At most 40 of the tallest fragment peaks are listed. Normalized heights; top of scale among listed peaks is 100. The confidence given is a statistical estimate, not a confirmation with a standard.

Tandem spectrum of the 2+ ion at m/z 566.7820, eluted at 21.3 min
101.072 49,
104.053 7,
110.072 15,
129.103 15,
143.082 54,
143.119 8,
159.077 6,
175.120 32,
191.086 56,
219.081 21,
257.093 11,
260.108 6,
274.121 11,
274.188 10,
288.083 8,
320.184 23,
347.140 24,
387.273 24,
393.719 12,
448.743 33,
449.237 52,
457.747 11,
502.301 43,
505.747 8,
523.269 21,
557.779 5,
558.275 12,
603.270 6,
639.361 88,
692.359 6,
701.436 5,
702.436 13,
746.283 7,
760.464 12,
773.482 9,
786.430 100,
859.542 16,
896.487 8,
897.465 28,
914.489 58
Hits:
1. SMQFHDIVR (prob. 0.90)
Formula: C49H77N15O14S
Calculated mass: 1131.5495 Da
Order taken from the database: none
Peak identities: Q immonium at 101.07, M immonium at 104.05, H immonium at 110.07, y1 at 175.12, a2 at 191.09, b2 at 219.08, MQ internal at 260.11, y2 at 274.19, y5^2 at 320.18, b3 at 347.14, y3 at 387.27, y6^2 at 393.72, y7-H2O^2 at 448.74, y7-NH3^2 at 449.24, y7^2 at 457.75, y4 at 502.30, y8^2 at 523.27, p-H2O^2 at 557.78, p-NH3^2 at 558.28, y5 at 639.36, y6 at 786.43, y7-H2O at 896.49, y7-NH3 at 897.47, y7 at 914.49

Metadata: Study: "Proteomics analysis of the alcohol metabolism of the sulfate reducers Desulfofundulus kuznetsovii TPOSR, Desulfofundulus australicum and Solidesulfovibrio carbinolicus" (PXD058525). Experimental condition: material: cells; genotype: wild type; treatment: electron donor: methanol; dose: 20 mM; medium: sulfate basal medium with cobalt and vitamin B12; time: mid-exponential phase. The sample was digested using trypsin. Instrument used: Orbitrap Exploris 480. Fragmentation used: HCD.